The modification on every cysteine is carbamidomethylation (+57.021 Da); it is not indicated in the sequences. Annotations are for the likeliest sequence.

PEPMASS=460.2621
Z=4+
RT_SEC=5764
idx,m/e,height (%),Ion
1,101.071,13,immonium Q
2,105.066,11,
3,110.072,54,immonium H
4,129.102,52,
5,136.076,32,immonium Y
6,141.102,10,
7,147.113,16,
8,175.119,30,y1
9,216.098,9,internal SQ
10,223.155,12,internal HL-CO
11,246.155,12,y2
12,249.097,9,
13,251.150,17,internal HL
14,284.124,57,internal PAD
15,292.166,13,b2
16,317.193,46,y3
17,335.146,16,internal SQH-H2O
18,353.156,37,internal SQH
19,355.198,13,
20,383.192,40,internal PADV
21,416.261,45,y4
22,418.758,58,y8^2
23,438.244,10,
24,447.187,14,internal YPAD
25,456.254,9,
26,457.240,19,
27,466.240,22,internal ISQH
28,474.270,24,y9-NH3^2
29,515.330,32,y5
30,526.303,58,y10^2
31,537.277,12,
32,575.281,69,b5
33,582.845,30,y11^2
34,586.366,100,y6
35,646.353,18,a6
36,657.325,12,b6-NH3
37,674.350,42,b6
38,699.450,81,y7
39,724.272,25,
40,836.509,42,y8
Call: KYPADVISQHLAVVAAR
Match confidence: 99%
Alternatives: -
Elemental formula: C83H136N24O23 | Precursor mass error: -0.9 ppm | Intensity explained: 85% | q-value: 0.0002 | Protein match: AAEL008797-PA (AaeL_AAEL008797, A0A1S4FKT8) | Protein's organism: Aedes aegypti | Measured neutral mass: 1837.019 Da | Order not shown by the fragments: K1-Y2, P3-D5, S8-Q9

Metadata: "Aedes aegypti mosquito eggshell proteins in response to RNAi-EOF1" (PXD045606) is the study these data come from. The biological source of the sample is Aedes aegypti aegypti. The sample: material: eggshell from mature ovarian follicles; extract: 6 M guanidine hydrochloride extraction, gel band; time: 4 days after blood meal. Cleavage enzyme: trypsin. Instrument used: Q Exactive Plus.